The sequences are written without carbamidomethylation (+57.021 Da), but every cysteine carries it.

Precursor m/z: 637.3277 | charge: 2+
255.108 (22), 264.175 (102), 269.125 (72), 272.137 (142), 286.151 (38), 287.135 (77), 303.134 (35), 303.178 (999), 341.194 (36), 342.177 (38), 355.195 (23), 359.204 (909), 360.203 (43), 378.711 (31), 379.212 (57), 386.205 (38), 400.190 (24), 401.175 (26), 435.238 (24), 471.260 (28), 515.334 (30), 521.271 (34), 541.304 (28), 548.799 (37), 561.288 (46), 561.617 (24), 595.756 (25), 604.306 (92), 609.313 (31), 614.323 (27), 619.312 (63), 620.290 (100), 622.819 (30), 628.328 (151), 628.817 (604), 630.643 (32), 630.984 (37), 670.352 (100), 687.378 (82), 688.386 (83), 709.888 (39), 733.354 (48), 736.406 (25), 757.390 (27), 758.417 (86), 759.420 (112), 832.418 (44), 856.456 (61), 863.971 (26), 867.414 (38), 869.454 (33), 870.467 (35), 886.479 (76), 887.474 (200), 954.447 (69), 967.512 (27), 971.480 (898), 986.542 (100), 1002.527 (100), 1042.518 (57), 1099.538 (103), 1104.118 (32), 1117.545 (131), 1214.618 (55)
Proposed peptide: RDGIVESVDAGR, 0.99
Modified residues: none
Chemical formula: C51H88N18O20
Theoretical neutral mass: 1272.6422 Da
Error: -1.1 ppm
Matched intensity: 55%
Bond coverage: 10 of 11
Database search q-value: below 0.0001
Protein match: DNA-directed RNA polymerase subunit beta (rpoB, Q1D7U3)
Residues: 742-753
Taxon: Myxococcus xanthus
Stretches of unproven order: G3-I4
Labelled peaks: 255.11 = b2-NH3 | 272.14 = b2 | 286.15 = y3-NH3 | 303.18 = y3 | 400.19 = y4-H2O | 401.18 = y4-NH3 | 541.30 = b5 | 604.31 = y6 | 628.33 = precursor-H2O 2+ | 628.82 = precursor-NH3 2+ | 670.35 = b6 | 733.35 = y7 | 757.39 = b7 | 832.42 = y8 | 856.46 = b8 | 954.45 = b9-NH3 | 971.48 = b9 | 1002.53 = y10 | 1042.52 = b10 | 1099.54 = b11 | 1117.55 = y11

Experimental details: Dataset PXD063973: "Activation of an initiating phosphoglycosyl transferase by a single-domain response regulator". Sample origin: Myxococcus xanthus DK 1622. Protease: trypsin. Precursors were fragmented using HCD; instrument: Orbitrap Exploris 480.